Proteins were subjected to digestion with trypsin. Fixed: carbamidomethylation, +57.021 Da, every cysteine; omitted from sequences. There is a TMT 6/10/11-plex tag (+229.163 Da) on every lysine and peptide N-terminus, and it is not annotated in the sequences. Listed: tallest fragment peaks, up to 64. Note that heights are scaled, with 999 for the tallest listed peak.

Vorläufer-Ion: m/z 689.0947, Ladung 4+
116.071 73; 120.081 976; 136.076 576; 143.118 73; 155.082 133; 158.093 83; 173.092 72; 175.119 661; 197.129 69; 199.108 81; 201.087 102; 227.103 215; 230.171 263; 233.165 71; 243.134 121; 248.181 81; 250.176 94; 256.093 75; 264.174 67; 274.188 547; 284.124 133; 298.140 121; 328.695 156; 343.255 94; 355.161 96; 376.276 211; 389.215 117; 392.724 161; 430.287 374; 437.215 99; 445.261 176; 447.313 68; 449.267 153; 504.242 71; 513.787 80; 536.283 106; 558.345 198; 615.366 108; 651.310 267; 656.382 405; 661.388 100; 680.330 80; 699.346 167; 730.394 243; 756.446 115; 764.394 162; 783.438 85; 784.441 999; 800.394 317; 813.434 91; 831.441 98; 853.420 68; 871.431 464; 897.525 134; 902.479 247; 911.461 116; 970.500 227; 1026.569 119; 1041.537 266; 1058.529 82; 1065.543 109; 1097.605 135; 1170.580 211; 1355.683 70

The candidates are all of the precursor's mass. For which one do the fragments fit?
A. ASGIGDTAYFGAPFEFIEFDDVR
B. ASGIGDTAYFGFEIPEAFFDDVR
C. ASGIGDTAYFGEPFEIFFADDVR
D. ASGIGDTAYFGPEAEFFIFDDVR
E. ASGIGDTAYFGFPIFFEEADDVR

Result: D, ASGIGDTAYFGPEAEFFIFDDVR.

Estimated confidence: 90%
Peak assignments: 120.081 = immonium F, 136.076 = immonium Y, 158.093 = y1-NH3, 175.119 = y1, 230.171 = tag ion, 274.188 = y2, 284.124 = GPE internal, 298.140 = PEA internal, 355.161 = GPEA internal, 389.215 = y3, 445.261 = b3, 504.242 = y4, 558.345 = b4, 615.366 = b5, 651.310 = y5, 730.394 = b6, 764.394 = y6, 813.434 = b7-H2O, 831.441 = b7, 902.479 = b8, 911.461 = y7, 1058.529 = y8, 1065.543 = b9
Further peaks fit a co-eluting peptide: LSPEQIEAVATYVFDR (3+), giving 430.287 = b2, 437.215 = y3, 536.283 = y4, 656.382 = b4, 699.346 = y5, 784.441 = b5, 800.394 = y6, 871.431 = y7, 897.525 = b6, 970.500 = y8, 1026.569 = b7, 1041.537 = y9, 1097.605 = b8, 1170.580 = y10